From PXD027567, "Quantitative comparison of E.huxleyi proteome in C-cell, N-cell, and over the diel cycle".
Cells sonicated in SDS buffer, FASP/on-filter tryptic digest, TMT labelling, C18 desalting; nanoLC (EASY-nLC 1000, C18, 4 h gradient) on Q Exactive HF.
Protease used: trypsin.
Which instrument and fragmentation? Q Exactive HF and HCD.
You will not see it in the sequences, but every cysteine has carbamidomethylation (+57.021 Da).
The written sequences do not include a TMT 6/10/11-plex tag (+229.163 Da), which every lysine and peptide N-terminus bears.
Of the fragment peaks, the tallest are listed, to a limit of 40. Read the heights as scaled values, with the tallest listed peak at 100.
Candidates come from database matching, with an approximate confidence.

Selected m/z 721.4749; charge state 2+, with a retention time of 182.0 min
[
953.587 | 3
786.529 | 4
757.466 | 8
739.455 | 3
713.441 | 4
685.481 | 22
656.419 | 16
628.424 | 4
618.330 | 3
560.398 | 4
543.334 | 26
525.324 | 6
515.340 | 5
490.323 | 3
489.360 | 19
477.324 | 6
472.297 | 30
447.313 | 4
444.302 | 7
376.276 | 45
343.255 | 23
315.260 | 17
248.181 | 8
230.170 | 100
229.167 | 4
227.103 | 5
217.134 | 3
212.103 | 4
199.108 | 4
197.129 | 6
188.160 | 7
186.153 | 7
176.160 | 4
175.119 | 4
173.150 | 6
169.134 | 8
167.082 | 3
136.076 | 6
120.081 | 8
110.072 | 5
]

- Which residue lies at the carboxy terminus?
  Lysine, symbol K.

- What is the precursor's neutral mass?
  1440.935 Da; that is (m/z − 1.00728) times 2.

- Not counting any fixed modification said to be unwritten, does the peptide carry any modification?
  None to report.

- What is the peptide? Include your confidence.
  1. LEALTPVLK: very high

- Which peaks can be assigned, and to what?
  intact tag (230.170), y1+ (376.276), b2+ (472.297), b3+ (543.334), b1+ (343.255), y4+ (685.481), y2+ (489.360), a1+ (315.260), b4+ (656.419), int PV-CO (169.134), b5+ (757.466), a2+ (444.302), int PV (197.129), b3-H2O+ (525.324), a3+ (515.340), int TP (199.108), a4+ (628.424), y5+ (786.529), b5-H2O+ (739.455), b7+ (953.587)

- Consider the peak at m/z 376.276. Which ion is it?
  The signal at m/z 376.276 corresponds to y1+, namely the last residue (K), charge 1+.

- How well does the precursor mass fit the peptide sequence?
  Taking 721.4733 as the calculated m/z, the error equals +2.1 ppm.